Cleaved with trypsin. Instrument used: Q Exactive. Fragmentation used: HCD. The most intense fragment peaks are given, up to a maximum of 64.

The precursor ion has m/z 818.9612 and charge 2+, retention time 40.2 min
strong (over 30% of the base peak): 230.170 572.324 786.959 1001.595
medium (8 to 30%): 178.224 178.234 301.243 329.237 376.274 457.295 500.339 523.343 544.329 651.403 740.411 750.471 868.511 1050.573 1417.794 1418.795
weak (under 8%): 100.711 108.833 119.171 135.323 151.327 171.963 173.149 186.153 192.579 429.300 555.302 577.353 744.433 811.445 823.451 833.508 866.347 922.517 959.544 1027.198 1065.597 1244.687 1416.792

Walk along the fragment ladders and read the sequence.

In neutral form, the 2+ precursor at m/z 818.9612 has a mass of 1635.908 Da.

Series: y; read from: C-terminus; start: water plus a proton (19.018):
y1 376.274: +357.256 = K(+229.16)
y2 523.343: +147.069 = F
y3 651.403: +128.060 = Q
y4 750.471: +99.068 = V
y? 1065.597: +315.126 = a gap, perhaps E + W
Final y -> MH+: 571.32 = a stretch of undetermined residues

b series (read from the N-terminus; start 1.007, a proton):
b1 329.237: +328.230 = V with the terminal +229.16
b2 457.295: +128.058 = Q
b3 572.324: +115.029 = D
b5 740.411: +168.087 = a gap, perhaps A + P

Given the precursor mass, the b ion at 740.411 and the y ion at 750.471 break bonds that are 147.04 apart: M(+15.99)

Combined: [TMT6plex]-VQD<168.087>M[Oxidation]VQFK[TMT6plex]. These steps give only the mass of each gap.

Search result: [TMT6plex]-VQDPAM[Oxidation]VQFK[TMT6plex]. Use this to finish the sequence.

168.087 Da is PA, whose residues add up to 168.090.
Whole peptide: calculated 1635.906 Da, measured 1635.908.

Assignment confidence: 99%
Identified fragments: 230.170 cleaved tag; 301.243 a1; 329.237 b1; 376.274 y1; 429.300 a2; 457.295 b2; 523.343 y2; 544.329 a3; 555.302 b3-NH3; 572.324 b3; 651.403 y3; 740.411 b5; 750.471 y4; 786.959 prec-CH4SO 2+; 823.451 b6-CH4SO; 833.508 y5-CH4SO; 922.517 b7-CH4SO; 1001.595 y7-CH4SO; 1050.573 b8-CH4SO; 1065.597 y7; 1244.687 y9-CH4SO